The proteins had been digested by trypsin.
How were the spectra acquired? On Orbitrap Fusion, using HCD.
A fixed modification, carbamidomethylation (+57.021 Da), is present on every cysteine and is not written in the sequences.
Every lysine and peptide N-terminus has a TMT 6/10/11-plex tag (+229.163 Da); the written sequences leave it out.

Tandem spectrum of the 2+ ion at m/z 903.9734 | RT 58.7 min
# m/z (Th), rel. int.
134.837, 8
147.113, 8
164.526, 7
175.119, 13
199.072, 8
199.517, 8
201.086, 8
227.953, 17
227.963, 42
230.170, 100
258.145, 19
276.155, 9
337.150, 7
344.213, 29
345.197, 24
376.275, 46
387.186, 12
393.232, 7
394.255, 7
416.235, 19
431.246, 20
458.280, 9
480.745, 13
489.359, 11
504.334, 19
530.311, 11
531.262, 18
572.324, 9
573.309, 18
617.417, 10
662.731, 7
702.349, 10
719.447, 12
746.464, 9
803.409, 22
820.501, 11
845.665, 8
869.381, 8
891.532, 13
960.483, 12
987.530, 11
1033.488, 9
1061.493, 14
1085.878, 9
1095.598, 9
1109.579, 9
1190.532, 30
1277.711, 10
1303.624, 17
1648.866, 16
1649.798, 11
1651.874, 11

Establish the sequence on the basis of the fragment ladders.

In neutral form, the 2+ precursor at m/z 903.9734 has a mass of 1805.932 Da.

Take water plus a proton (19.018) as the start and read the y series from the C-terminus:
y1 376.275: +357.257 = K(+229.16)
y2 504.334: +128.059 = Q
y3 617.417: +113.083 = L/I
y4 746.464: +129.047 = E
Remaining mass between the last y ion and MH+: 1060.48 = a stretch that the mass alone does not identify

b ions, from the N-terminus, starting at a proton (1.007):
b1 345.197: +344.190 = maybe D, after taking off the terminal +229.16
b2 458.280: +113.083 = L/I
b3 573.309: +115.029 = D
b4 702.349: +129.040 = E
b5 803.409: +101.060 = T
b7 1061.493: +258.084 = maybe E + E
b8 1190.532: +129.039 = E
b9 1303.624: +113.092 = L/I
Step from the last b ion to MH+ less water: 485.30 = a gap that fits K(+229.16) + Q (order open)

So far the sequence reads <gap 344.190>LDET<gap 258.084>ELQK, with masses in place of the unread parts. L stands for leucine or isoleucine, which have the same mass.

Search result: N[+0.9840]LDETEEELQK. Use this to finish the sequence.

Gap 344.190 -> [+229.1629]-N[+0.9840] (344.190)
Gap 258.084 -> EE (258.085)
Peptide mass: 1805.930 Da (calculated).

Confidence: near certain
Peak labels: 230.170: intact tag, 345.197: b_1, 376.275: y_1, 458.280: b_2, 504.334: y_2, 573.309: b_3, 617.417: y_3, 702.349: b_4, 746.464: y_4, 803.409: b_5, 987.530: y_6-NH3, 1033.488: a_7, 1061.493: b_7, 1190.532: b_8, 1303.624: b_9